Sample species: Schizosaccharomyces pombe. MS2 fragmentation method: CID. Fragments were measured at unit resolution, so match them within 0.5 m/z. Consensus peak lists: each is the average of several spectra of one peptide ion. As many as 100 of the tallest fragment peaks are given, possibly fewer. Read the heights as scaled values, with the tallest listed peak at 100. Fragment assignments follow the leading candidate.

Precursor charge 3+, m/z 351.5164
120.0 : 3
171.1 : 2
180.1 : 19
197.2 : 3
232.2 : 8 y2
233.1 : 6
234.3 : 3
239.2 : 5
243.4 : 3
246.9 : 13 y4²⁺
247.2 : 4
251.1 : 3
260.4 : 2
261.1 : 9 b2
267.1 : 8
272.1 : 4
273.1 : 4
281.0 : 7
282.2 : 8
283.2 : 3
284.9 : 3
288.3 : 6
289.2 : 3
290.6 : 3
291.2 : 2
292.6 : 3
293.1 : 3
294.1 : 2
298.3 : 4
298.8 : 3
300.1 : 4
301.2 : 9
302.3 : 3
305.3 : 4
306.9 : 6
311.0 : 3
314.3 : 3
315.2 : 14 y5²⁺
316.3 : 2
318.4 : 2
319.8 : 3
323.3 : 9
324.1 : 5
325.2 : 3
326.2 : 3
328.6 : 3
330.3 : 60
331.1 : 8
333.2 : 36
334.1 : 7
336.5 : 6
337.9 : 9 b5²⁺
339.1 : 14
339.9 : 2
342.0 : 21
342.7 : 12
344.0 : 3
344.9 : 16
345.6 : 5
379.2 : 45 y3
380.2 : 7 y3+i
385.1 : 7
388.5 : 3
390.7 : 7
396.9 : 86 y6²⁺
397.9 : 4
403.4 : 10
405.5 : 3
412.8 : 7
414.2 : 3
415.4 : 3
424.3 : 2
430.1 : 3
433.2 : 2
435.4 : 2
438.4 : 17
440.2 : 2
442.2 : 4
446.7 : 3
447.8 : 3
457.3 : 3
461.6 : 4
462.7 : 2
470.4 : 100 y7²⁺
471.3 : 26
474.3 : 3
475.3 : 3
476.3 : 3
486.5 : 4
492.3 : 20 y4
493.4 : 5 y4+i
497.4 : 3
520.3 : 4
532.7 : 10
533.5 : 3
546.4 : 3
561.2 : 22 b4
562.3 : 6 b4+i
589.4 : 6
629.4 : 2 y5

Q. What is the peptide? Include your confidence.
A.
1. IM(ox)YHLFGR [very strong]

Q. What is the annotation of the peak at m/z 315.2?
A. m/z 315.2, ion y5²⁺, the last 5 residues (HLFGR), charge 2+.

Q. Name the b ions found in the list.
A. b2, b4 and b5.